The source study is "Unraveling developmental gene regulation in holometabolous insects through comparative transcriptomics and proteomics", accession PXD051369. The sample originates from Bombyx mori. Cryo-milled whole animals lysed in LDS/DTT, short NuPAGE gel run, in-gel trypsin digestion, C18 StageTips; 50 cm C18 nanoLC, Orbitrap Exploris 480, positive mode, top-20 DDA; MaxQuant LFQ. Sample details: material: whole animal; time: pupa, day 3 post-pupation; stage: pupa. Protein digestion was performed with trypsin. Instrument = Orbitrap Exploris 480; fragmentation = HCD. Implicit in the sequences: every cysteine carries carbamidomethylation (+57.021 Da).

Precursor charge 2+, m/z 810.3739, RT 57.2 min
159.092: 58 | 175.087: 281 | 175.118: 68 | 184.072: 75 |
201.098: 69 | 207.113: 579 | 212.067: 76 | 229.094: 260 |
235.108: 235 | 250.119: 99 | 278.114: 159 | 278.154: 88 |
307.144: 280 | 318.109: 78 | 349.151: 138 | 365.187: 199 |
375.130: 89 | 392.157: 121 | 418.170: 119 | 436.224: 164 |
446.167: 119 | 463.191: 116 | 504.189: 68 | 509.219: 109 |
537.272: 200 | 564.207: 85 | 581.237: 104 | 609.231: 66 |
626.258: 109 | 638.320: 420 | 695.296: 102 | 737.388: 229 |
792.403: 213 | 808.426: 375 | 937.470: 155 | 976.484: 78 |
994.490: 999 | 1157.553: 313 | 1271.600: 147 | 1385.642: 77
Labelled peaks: 278.154 = y_2 +MK | 365.187 = y_3 +S | 436.224 = y_4 +A | 537.272 = y_5 +T | 638.320 = y_6 +T | 737.388 = y_7 +V | 808.426 = y_8 +A | 937.470 = y_9 +E | 994.490 = y_10 +G | 1157.553 = y_11 +Y | 1271.600 = y_12 +N | 1385.642 = y_13 +N | 235.108 = b_2 +AY | 349.151 = b_3 +N | 463.191 = b_4 +N | 626.258 = b_5 +Y | 976.484 = y_10-H2O | 446.167 = b_4-NH3 | 609.231 = b_5-NH3 | 207.113 = a_2 | 201.098 = int. NN-CO | 229.094 = int. NN | 250.119 = int. YN-CO | 278.114 = int. YN | 392.157 = int. YNN
Hits:
* AYNNYGEAVTTASMK: 0.99
Error: +2.2 ppm
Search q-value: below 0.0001
Organism: Bombyx mori
Order not shown by the fragments: A1-Y2, M14-K15